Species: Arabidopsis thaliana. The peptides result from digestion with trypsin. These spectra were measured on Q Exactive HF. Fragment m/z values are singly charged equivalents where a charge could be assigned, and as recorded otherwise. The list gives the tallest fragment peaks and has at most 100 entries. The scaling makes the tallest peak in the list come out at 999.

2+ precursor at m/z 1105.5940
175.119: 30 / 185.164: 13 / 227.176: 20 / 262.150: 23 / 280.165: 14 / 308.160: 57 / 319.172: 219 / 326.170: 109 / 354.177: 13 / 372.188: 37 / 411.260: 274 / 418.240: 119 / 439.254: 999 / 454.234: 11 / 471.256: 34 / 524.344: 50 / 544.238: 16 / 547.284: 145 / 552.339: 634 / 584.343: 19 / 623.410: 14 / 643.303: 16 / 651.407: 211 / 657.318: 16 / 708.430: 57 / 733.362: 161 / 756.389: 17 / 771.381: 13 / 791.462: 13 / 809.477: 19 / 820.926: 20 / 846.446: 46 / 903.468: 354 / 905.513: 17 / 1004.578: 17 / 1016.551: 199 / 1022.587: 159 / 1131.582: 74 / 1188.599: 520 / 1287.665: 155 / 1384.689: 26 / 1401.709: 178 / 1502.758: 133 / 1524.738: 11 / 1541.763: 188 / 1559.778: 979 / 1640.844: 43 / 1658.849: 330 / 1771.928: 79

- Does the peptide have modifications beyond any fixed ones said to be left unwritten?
  Yes. Reportable: cyclisation to pyroglutamate on the N-terminus.

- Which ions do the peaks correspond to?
  b4: 439.254
y15: 1559.778
b5: 552.339
y11: 1188.599
y8: 903.468
y16: 1658.849
a4: 411.260
y3: 319.172
b6: 651.407
y9: 1016.551
y15-18: 1541.763
y13: 1401.709
y6: 733.362
b10: 1022.587
y12: 1287.665
y5: 547.284
y14: 1502.758
y4: 418.240
b3: 326.170
y17: 1771.928
y10: 1131.582
b3-18: 308.160
b7: 708.430
a5: 524.344
y7: 846.446
y16-18: 1640.844
internal VGTN: 372.188
y1: 175.119
y13-17: 1384.689
y2: 262.150
internal LL: 227.176
y16-18(2+): 820.926
b8: 809.477
b10-18: 1004.578
b9-18: 905.513
a6: 623.410
b8-18: 791.462
y15-18(2+): 771.381

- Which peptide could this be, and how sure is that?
  (pyro)-QTLLLVGTNVGDIGLWEVGSR - 0.99

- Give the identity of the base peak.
  The peak at m/z 439.254 is b4: the first 4 residues (QTLL), charge 1+.

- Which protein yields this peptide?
  Protein TOPLESS (TPL, Q94AI7), residues 368 to 388; the same sequence is also encoded elsewhere (other genes: 6).

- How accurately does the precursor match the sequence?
  Calculated m/z: 1105.5944; error: -0.4 ppm.

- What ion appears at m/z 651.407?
  m/z 651.407 corresponds to b6, i.e. the first 6 residues (QTLLLV), charge 1+.